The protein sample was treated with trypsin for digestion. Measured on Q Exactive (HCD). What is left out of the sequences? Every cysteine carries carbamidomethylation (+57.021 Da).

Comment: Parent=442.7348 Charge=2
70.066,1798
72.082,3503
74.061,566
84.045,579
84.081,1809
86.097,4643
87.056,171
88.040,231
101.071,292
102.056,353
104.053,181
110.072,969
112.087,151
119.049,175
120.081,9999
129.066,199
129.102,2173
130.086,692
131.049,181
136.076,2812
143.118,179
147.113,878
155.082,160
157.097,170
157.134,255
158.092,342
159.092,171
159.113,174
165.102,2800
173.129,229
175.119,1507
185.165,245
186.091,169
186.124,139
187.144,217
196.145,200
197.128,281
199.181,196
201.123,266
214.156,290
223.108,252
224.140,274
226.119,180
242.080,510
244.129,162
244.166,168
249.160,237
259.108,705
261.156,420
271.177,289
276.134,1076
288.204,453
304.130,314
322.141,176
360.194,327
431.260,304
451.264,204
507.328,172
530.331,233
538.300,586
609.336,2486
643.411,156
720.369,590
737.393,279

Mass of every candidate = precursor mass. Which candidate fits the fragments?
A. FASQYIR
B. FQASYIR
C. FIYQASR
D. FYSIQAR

Option B, FQASYIR.

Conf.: 0.99
What each peak is:
  120.081 imm. F
  86.097 imm. L/I
  136.076 imm. Y
  609.336 y5
  175.119 y1
  276.134 b2
  259.108 b2-NH3
  720.369 y6-NH3
  538.300 y4
  84.045 imm. Q-NH3
  288.204 y2
  158.092 y1-NH3
  360.194 y6-H2O++
  304.130 internal ASY-H2O
  101.071 imm. Q
  271.177 y2-NH3
  737.393 y6
  451.264 y3
  322.141 internal ASY
  112.087 imm. R-NH3